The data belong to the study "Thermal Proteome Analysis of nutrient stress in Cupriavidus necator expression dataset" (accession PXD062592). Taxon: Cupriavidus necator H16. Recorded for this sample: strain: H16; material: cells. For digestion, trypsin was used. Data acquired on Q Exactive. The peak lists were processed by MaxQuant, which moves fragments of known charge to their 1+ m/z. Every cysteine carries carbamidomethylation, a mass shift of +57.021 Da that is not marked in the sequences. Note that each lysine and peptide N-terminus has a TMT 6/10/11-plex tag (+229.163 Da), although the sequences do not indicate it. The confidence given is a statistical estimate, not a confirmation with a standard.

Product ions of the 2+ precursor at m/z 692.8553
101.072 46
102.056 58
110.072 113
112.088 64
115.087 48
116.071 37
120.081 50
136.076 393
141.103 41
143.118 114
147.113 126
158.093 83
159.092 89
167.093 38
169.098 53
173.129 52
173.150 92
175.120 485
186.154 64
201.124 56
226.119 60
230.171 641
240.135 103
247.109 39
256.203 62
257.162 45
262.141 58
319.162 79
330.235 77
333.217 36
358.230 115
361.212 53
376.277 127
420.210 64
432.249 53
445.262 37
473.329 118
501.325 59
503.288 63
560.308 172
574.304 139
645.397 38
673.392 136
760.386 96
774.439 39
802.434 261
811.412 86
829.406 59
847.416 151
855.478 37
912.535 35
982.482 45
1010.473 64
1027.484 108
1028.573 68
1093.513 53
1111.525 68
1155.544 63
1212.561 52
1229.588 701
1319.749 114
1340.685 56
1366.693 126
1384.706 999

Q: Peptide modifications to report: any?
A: Nope.

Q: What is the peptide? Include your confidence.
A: QSEWSYTVR
Est. probability: 99%

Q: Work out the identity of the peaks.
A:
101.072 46 imm Q
102.056 58 imm E
110.072 113 unassigned
112.088 64 imm R-NH3
115.087 48 unassigned
116.071 37 unassigned
120.081 50 unassigned
136.076 393 imm Y
141.103 41 unassigned
143.118 114 unassigned
147.113 126 unassigned
158.093 83 y(1)-NH3
159.092 89 imm W
167.093 38 unassigned
169.098 53 unassigned
173.129 52 unassigned
173.150 92 unassigned
175.120 485 y(1)
186.154 64 unassigned
201.124 56 unassigned
226.119 60 unassigned
230.171 641 cleaved tag
240.135 103 unassigned
247.109 39 unassigned
256.203 62 unassigned
257.162 45 y(2)-NH3
262.141 58 unassigned
319.162 79 unassigned
330.235 77 a(1)
333.217 36 unassigned
358.230 115 b(1)
361.212 53 unassigned
376.277 127 unassigned
420.210 64 unassigned
432.249 53 unassigned
445.262 37 b(2)
473.329 118 unassigned
501.325 59 unassigned
503.288 63 unassigned
560.308 172 unassigned
574.304 139 b(3)
645.397 38 unassigned
673.392 136 unassigned
760.386 96 b(4)
774.439 39 unassigned
802.434 261 unassigned
811.412 86 y(6)
829.406 59 b(5)-H2O
847.416 151 b(5)
855.478 37 unassigned
912.535 35 unassigned
982.482 45 a(6)
1010.473 64 b(6)
1027.484 108 y(8)
1028.573 68 unassigned
1093.513 53 b(7)-H2O
1111.525 68 b(7)
1155.544 63 unassigned
1212.561 52 unassigned
1229.588 701 unassigned
1319.749 114 unassigned
1340.685 56 unassigned
1366.693 126 unassigned
1384.706 999 precursor